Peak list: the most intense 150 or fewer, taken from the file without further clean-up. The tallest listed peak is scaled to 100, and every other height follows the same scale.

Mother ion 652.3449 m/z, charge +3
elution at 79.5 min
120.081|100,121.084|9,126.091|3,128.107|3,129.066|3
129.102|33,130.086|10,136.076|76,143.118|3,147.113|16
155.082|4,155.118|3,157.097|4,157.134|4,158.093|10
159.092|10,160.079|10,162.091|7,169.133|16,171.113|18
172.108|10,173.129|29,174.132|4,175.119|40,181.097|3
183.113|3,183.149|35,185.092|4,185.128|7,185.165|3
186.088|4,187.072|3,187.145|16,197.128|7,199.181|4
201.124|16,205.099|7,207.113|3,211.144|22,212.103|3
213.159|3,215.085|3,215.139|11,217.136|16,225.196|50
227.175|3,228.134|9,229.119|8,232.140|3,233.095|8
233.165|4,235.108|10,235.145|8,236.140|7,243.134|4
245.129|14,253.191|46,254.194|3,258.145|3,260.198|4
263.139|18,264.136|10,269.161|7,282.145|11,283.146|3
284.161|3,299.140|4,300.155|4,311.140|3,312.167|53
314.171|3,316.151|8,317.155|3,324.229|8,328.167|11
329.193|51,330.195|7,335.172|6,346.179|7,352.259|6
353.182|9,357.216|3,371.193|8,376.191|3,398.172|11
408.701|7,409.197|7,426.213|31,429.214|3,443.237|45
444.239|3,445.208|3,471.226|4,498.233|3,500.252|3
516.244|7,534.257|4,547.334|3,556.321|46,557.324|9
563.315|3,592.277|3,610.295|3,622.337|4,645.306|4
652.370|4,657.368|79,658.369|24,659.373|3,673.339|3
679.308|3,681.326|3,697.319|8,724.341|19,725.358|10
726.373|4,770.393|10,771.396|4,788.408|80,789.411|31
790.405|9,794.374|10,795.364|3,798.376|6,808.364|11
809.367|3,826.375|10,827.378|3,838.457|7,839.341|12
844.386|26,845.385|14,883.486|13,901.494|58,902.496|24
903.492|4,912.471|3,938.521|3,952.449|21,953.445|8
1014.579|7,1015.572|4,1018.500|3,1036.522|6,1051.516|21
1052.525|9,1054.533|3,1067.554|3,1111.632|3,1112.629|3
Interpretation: (+42.01)-EKAYYFPIIMTLNPGR
Est. probability: 0.85
Modified residues: acetylation on the N-terminus
Elemental formula: C92H139N21O24S
Error: +5.4 ppm
Share of listed intensity explained: 64%
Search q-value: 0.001
From protein: LysM domain protein (TDE_0018, Q73RR7)
Protein's organism: Treponema denticola
Measured neutral mass: 1954.013 Da
Order taken from the database: E1-K2
Peak identities: 175.119 y_1, 232.140 y_2, 329.193 y_3, 443.237 y_4, 556.321 y_5, 657.368 y_6, 788.408 y_7, 901.494 y_8, 1014.579 y_9, 1111.632 y_10, 300.155 b_2, 371.193 b_3, 534.257 b_4, 697.319 b_5, 844.386 b_6, 471.226 b_7^2, 1054.533 b_8, 158.093 y_1-NH3, 312.167 y_3-NH3, 426.213 y_4-NH3, 770.393 y_7-H2O, 883.486 y_8-H2O, 282.145 b_2-H2O, 353.182 b_3-H2O, 516.244 b_4-H2O, 679.308 b_5-H2O, 826.375 b_6-H2O, 1036.522 b_8-H2O, 155.082 internal PG, 183.149 internal PI-CO, 187.145 internal TL-CO, 197.128 internal TL-H2O, 199.181 internal II-CO, 205.099 internal MT-CO, 207.113 internal AY-CO, 211.144 internal PI, 212.103 internal NP, 215.085 internal MT-H2O, 215.139 internal TL, 217.136 internal FP-CO, 227.175 internal II, 228.134 internal LN, 233.095 internal MT, 235.108 internal AY, 245.129 internal FP, 283.146 internal YF-CO, 311.140 internal YF, 324.229 internal PII, 328.167 internal IMT-H2O, 346.179 internal IMT, 398.172 internal AYY, 120.081 Imm-F, 136.076 Imm-Y, 121.084 Imm-F 13C, 330.195 y_3 13C, 444.239 y_4 13C, 557.324 y_5 13C, 658.369 y_6 13C, 659.373 y_6 13C2, 771.396 y_7-H2O 13C, 789.411 y_7 13C, 827.378 b_6-H2O 13C, 845.385 b_6 13C, 902.496 y_8 13C, 903.492 y_8 13C2, 1112.629 y_10 13C

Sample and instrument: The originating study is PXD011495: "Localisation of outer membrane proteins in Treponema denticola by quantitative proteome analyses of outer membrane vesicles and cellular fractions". The sample material stems from Treponema denticola ATCC 35405. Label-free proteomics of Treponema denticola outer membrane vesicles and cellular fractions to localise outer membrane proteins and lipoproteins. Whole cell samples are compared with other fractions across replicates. Recorded for this sample: strain: ATCC 35405. Proteolysis was carried out with trypsin. Setup: Q Exactive, HCD.